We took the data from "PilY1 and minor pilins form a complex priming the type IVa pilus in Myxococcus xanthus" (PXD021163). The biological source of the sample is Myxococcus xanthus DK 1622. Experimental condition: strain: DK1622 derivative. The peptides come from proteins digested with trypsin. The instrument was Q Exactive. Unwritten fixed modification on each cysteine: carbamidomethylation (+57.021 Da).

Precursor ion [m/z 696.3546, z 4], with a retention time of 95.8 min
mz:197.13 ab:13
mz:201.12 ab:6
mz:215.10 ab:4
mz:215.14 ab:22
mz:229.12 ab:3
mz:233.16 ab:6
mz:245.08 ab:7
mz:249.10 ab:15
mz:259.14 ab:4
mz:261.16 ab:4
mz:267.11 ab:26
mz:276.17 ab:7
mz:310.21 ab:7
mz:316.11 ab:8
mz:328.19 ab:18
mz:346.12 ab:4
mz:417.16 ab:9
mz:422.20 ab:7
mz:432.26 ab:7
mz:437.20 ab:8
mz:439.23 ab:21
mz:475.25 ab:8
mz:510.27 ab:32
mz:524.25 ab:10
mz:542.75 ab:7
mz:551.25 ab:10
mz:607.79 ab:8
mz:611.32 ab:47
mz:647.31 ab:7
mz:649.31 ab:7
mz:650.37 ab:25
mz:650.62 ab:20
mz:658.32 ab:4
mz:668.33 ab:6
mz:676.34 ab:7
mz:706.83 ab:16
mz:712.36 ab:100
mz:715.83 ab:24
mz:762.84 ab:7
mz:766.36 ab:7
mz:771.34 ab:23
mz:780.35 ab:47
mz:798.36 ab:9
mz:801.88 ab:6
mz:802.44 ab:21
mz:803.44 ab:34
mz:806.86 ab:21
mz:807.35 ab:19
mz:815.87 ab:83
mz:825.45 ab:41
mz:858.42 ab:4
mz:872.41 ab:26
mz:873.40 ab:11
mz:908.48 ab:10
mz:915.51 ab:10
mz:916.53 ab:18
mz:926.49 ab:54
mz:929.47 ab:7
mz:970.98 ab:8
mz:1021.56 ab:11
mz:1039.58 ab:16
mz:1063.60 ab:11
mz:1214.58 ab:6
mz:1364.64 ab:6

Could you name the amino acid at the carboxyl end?
Arginine (R)

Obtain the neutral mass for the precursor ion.
The expression (m/z − 1.00728) × 4 evaluates to 2781.389 Da.

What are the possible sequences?
1. EHGLSPDHIDITDEALLTLTTAYTR 0.99

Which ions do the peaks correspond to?
276.17 = y2; 439.23 = y3; 510.27 = y4; 611.32 = y5; 712.36 = y6; 825.45 = y7; 926.49 = y8; 1039.58 = y9; 267.11 = b2; 524.25 = b5; 551.25 = b10++; 1214.58 = b11; 607.79 = b11++; 658.32 = b12++; 715.83 = b13++; 780.35 = b14++; 815.87 = b15++; 872.41 = b16++; 259.14 = y2-NH3; 422.20 = y3-NH3; 908.48 = y8-H2O; 1021.56 = y9-H2O; 249.10 = b2-H2O; 649.31 = b12-H2O++; 706.83 = b13-H2O++; 771.34 = b14-H2O++; 806.86 = b15-H2O++; 197.13 = int. IT-H2O; 201.12 = int. LS; 215.14 = int. IT; 229.12 = int. ID; 245.08 = int. DE; 316.11 = int. DEA; 346.12 = int. TDE; 417.16 = int. TDEA; 437.20 = int. TTAY
Another precursor seems to contribute: VDLFIGEALGLSR, 2+, precursor 695.39. Ions: 215.10 = b2; 328.19 = b3; 432.26 = y4; 475.25 = b4; 802.44 = y8